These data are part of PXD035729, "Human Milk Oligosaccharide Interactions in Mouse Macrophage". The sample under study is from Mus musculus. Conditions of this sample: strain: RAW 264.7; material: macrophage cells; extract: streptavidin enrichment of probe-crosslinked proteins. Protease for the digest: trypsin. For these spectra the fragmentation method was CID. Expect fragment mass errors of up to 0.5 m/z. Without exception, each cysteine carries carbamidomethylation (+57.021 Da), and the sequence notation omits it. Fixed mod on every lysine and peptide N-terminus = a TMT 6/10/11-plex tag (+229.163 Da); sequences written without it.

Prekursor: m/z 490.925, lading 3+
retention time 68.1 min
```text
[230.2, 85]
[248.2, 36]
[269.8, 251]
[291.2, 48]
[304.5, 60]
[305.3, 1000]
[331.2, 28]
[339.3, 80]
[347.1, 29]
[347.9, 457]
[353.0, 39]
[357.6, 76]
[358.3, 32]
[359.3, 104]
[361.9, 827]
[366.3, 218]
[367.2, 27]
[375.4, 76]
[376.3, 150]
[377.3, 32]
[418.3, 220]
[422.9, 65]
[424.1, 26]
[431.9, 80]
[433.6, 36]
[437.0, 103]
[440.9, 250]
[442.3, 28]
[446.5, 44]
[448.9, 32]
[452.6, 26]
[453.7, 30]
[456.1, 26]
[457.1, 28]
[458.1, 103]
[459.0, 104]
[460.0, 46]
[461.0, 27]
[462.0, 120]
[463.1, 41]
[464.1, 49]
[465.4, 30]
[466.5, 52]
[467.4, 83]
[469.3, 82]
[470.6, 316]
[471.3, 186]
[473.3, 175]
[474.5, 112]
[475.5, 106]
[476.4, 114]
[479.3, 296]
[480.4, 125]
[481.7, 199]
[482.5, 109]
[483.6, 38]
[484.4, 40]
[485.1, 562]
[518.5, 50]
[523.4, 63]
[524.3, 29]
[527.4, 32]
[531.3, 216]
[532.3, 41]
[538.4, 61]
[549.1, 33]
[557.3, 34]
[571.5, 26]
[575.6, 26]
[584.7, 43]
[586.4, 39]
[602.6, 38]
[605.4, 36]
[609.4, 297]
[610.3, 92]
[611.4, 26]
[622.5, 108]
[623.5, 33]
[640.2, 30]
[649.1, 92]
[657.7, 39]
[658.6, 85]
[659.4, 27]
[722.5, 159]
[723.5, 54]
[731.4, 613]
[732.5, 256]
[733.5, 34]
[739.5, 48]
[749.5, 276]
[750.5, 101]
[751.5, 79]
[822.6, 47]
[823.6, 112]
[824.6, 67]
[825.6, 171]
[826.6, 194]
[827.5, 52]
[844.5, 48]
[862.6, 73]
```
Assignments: [(305.3, "b4++"), (361.9, "b5++"), (485.1, "p-H2O+++"), (470.6, "b6++"), (609.4, "b4+"), (749.5, "y5+"), (269.8, "b3++"), (418.3, "y3+"), (531.3, "y4+"), (722.5, "b5+"), (750.5, "y5+ iso1"), (610.3, "b4+ iso1"), (649.1, "b9++"), (467.4, "y7++"), (339.3, "a1+"), (862.6, "y6+"), (538.4, "b3+"), (723.5, "b5+ iso1"), (532.3, "y4+ iso1")]
Ranking:
1. HGNALW[+31.9898]LNER, probability 90%
Formula: C61[13C]4H100N19[15N]O19; Calculated monoisotopic mass: 1469.7578 Da; Backbone bonds with an ion: 6 of 9; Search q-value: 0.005; Protein: Propionyl-CoA carboxylase alpha chain, mitochondrial (Pcca, Q91ZA3); Measured neutral mass: 1469.753 Da; Order taken from the database: H1-N3, N8-E9